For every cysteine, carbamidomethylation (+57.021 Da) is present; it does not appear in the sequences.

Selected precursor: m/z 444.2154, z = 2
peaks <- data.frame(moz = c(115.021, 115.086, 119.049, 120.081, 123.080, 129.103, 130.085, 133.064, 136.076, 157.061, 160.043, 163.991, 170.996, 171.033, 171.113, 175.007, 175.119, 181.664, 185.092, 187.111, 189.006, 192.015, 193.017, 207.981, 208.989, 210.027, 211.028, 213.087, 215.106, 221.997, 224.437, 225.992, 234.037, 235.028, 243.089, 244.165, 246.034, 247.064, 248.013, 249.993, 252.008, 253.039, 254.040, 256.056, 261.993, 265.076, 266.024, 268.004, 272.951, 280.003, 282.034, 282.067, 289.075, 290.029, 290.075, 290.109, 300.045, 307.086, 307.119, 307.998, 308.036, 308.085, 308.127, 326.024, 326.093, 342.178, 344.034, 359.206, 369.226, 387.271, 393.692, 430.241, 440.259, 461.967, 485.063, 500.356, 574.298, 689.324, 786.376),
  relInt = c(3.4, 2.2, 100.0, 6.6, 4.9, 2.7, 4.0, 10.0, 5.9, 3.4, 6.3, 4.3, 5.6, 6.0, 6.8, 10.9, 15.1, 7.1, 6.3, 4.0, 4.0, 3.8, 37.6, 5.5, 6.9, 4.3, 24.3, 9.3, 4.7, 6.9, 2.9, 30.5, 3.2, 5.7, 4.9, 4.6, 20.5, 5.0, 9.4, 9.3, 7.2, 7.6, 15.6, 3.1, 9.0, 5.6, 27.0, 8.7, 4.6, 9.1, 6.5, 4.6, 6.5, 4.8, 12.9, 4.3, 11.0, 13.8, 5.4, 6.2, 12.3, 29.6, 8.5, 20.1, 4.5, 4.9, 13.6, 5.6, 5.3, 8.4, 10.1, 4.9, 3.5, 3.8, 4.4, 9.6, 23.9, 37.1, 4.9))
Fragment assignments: y1 +R at 175.119, y3 +PS at 359.206, y4 +A at 430.241, y6 +GS at 574.298, y7 +D at 689.324, y8 +P at 786.376, y8++ at 393.692, y3-NH3 at 342.178, a2 at 171.113
Candidates, best first:
#1 TPDGSAPSR | 0.90
Mods: none; Precursor mass error: +2.0 ppm; Explained intensity: 14%; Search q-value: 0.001; Organism: Mycobacterium tuberculosis; Order taken from the database: G4-S5, P7-S8

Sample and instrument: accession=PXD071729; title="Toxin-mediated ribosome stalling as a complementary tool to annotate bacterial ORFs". The sample under study is from Mycobacterium tuberculosis H37Rv. Peptides were generated by digestion with trypsin. Instrument for these spectra: Orbitrap Eclipse.